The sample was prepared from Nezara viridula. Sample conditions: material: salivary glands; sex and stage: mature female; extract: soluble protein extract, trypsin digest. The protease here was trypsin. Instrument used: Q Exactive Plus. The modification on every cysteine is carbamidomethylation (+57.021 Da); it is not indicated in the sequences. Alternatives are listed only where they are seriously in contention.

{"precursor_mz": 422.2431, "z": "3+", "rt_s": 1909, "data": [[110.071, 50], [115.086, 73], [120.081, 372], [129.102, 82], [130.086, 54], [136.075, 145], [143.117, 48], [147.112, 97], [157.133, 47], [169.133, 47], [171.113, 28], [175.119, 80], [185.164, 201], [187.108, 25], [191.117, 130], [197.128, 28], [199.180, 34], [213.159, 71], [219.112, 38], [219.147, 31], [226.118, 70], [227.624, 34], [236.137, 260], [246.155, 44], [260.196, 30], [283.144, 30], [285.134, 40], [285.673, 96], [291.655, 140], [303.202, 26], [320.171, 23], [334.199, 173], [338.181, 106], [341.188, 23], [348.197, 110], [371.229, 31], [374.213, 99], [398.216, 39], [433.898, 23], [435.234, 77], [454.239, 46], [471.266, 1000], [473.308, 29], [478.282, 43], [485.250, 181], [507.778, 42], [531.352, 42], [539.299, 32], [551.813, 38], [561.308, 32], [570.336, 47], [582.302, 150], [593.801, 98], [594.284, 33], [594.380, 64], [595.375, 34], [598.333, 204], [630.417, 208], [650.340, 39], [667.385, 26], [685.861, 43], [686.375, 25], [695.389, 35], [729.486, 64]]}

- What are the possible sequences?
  {"SIHFIPVPQAR": 0.99}

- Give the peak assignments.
    110.071 Imm-H
  120.081 Imm-F
  169.133 PV-28 internal
  175.119 y1
  197.128 PV internal
  226.118 PQ internal
  227.624 y4-17(2+)
  236.137 y4(2+)
  246.155 y2
  285.134 HF internal
  285.673 y5(2+)
  320.171 b3-18
  334.199 y6(2+)
  338.181 b3
  348.197 b6(2+)
  374.213 y3
  398.216 IHF internal
  454.239 y4-17
  471.266 y4
  485.250 b4
  570.336 y5
  598.333 b5
  667.385 y6
  695.389 b6

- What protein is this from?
  Isoleucine--tRNA ligase, cytoplasmic (NEZAVI_LOCUS10695, A0A9P0HGT8), residues 802 to 812.

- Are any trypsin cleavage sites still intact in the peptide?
  None were missed.